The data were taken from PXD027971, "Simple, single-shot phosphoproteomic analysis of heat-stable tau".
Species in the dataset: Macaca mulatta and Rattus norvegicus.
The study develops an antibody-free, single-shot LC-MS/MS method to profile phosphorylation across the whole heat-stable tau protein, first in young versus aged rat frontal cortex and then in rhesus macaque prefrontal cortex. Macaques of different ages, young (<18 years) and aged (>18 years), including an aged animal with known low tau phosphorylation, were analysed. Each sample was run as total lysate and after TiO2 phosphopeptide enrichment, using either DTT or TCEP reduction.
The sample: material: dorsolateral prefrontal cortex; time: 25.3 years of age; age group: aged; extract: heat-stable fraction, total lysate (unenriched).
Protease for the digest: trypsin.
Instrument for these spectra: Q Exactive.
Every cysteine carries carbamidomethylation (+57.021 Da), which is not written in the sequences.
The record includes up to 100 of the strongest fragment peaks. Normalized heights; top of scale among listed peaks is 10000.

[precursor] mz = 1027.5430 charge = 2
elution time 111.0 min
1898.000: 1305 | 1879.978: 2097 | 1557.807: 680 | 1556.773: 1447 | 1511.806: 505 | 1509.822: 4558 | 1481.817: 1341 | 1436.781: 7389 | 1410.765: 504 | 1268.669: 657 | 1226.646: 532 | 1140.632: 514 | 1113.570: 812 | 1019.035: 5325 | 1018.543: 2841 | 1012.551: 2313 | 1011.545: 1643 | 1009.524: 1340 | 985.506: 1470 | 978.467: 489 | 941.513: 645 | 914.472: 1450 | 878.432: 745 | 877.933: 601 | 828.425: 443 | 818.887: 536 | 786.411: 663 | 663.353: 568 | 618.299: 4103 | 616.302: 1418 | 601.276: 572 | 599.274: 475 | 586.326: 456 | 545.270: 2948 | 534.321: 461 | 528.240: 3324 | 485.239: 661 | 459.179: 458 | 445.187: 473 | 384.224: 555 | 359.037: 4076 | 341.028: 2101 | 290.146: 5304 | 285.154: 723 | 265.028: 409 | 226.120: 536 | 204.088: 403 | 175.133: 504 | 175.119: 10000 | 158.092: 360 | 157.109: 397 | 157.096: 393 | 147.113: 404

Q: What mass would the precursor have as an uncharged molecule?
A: 2053.071 Da, which is the difference m/z − 1.00728 multiplied by 2.

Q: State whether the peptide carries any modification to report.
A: No modifications to list.

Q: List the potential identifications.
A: VGSSMRPLLQAQGLAPSGER, 99%

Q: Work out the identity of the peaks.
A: y1 (175.119) | y5 (545.270) | y6 (616.302) | y8 (786.411) | y9 (914.472) | y10 (985.506) | y11 (1113.570) | y12 (1226.646) | y14 (1436.781) | y18 (1898.000) | b2 (157.096) | b6 (618.299) | b8 (828.425) | b9 (941.513) | b11 (1140.632) | b12 (1268.669) | b13^2 (663.353) | b15 (1509.822) | b19 (1879.978) | y1-H2O (157.109) | y1-NH3 (158.092) | y5-NH3 (528.240) | y6-NH3 (599.274) | b3-H2O (226.120) | b6-NH3 (601.276) | a15 (1481.817) | precursor-H2O^2 (1018.543) | precursor-NH3^2 (1019.035)

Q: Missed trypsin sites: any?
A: No missed cleavages.